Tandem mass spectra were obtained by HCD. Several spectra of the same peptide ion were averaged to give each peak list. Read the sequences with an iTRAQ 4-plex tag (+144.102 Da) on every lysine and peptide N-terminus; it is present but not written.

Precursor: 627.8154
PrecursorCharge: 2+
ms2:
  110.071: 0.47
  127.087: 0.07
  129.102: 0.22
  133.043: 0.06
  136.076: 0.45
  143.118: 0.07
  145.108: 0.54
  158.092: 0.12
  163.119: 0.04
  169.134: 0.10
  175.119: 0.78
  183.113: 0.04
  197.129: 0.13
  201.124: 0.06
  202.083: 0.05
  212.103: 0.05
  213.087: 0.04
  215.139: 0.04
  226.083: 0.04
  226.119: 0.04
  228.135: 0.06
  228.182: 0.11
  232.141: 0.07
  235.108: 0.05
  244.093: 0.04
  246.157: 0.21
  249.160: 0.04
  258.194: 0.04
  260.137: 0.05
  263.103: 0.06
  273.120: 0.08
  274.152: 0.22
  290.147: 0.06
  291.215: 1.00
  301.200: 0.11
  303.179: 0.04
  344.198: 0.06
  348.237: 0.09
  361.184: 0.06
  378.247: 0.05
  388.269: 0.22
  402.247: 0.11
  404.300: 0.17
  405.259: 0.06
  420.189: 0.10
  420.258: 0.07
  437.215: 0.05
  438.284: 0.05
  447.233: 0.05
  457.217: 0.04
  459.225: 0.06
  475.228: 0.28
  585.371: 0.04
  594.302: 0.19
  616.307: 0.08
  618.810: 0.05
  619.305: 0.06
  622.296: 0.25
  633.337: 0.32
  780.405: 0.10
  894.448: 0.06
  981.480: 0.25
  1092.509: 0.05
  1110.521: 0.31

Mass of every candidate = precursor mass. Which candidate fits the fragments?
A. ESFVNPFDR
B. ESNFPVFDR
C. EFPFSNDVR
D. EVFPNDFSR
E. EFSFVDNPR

Answer: B
Matched b and y ions: 7 for A, 11 for B, 3 for C, 3 for D and 3 for E.

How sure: 0.99
Fragment ions:
145.108	tag ion
158.092	y(1)-17
175.119	y(1)
246.157	a(1)
273.120	y(2)-17
274.152	b(1)
290.147	y(2)
344.198	int(FPV)
361.184	b(2)
420.189	y(3)-17
437.215	y(3)
447.233	a(3)
457.217	b(3)-18
459.225	int(PVFD)
475.228	b(3)
594.302	a(4)
616.307	y(5)-17
618.810	p-18^2
619.305	p-17^2
622.296	b(4)
633.337	y(5)
780.405	y(6)
894.448	y(7)
981.480	y(8)